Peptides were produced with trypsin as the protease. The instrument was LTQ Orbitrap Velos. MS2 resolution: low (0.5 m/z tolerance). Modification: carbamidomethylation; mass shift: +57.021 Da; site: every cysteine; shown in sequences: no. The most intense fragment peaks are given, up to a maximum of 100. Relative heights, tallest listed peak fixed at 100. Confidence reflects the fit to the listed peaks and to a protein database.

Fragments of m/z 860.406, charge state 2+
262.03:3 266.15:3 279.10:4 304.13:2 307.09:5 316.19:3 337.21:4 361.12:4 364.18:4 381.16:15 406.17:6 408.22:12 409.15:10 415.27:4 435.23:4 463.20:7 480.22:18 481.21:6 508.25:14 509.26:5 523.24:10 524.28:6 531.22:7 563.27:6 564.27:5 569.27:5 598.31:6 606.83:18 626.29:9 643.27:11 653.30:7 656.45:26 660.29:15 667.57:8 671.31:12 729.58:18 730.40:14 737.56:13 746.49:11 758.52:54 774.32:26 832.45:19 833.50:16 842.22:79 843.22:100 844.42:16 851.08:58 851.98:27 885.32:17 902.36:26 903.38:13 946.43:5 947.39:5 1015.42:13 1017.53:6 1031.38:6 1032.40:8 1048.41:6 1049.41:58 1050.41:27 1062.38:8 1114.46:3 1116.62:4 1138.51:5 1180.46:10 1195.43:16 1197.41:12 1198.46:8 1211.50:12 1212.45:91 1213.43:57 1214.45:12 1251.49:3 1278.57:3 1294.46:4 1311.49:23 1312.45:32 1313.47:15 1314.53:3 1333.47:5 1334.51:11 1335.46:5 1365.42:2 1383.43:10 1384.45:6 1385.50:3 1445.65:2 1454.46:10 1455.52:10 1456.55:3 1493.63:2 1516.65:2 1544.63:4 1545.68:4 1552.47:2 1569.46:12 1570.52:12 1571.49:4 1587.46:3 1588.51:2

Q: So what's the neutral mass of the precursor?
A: The expression (m/z − 1.00728) × 2 evaluates to 1718.797 Da.

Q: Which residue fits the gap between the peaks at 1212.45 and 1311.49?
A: Between the peaks lies a gap of 99.04, matching valine (V), for which the residue mass is 99.07.

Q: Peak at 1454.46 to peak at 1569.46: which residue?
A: A residue mass of 115.03, that of aspartate (D), matches the observed gap of 115.00.

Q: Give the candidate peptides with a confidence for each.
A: GFGFVYFQNHDAADK[+4.0251] (0.99)

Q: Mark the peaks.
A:
1212.45 y10
1049.41 y9
851.08 parent-H2O(2+)
1213.43 y10+i
758.52 y13(2+)
1312.45 b11
1050.41 y9+i
774.32 y7
902.36 y8
656.45 y11(2+)
1311.49 y11
606.83 y10(2+)
480.22 a5
885.32 y8-NH3
1195.43 y10-NH3
660.29 y6
381.16 a4
1313.47 b11+i
508.25 b5
903.38 y8+i
1569.46 b14
1570.52 b14+i
671.31 b6
1197.41 b10
408.22 y4
643.27 a6
1383.43 b12
523.24 y5
1180.46 b10-NH3
1454.46 b13
1455.52 b13+i
409.15 b4
1032.40 y9-NH3 or a9
1198.46 b10+i
653.30 b6-H2O
1384.45 b12+i
1031.38 y9-H2O
946.43 b8
509.26 b5+i
337.21 y3
262.03 b3
266.15 y2

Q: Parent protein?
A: Heterogeneous nuclear ribonucleoprotein A0 (HNRNPA0, Q13151), residues 140 to 154.

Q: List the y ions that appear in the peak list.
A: y2, y3, y4, y5, y6, y7, y8, y9, y10, y11 and y13.